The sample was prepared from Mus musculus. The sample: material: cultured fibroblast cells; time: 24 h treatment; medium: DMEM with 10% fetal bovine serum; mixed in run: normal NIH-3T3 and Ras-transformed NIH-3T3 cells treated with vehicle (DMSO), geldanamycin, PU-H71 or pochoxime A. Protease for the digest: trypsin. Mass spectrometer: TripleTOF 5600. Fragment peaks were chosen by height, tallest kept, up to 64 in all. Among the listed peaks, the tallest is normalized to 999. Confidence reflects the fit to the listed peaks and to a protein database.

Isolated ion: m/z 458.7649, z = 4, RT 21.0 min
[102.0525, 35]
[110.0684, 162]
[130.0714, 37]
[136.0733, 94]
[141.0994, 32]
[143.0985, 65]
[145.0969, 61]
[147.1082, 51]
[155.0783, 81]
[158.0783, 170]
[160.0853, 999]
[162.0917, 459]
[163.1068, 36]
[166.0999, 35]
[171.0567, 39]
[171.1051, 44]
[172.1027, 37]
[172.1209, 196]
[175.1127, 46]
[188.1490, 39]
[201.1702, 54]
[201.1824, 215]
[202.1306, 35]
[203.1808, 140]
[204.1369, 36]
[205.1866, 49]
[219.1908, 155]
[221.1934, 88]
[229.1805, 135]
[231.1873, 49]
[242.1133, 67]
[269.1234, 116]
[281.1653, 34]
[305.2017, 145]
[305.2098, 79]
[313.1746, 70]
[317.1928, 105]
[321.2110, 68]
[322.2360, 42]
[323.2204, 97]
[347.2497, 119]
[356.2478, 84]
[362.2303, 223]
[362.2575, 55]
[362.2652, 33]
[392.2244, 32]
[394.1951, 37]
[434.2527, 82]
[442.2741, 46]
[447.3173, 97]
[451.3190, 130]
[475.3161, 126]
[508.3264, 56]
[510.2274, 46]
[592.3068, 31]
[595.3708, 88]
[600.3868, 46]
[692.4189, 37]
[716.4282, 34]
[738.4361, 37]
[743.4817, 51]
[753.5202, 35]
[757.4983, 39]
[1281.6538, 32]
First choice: [iTRAQ8plex]-GLPGSPGNVGPSGK[iTRAQ8plex]
P(correct): 0.90
Formula: C66[13C]14H134N22[15N]2O24
Calculated mass: 1831.0413 Da
Error: -5.9 ppm
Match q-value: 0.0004
Source protein: Collagen alpha-2(I) chain (Col1a2, Q01149)
Location: 457-470
Protein's organism: Mus musculus
Neutral mass: 1831.030 Da
Order not shown by the fragments: P3-S5, P6-G10, S12-G13
Fragment annotation: y1 +K[iTRAQ8plex] 451.3190 | y3 +SG 595.3708 | y4 +P 692.4189 | b1 +[iTRAQ8plex]-G 362.2303 | b2 +L 475.3161 | b5 +PGS 716.4282 | a2 447.3173 | whole tag 305.2098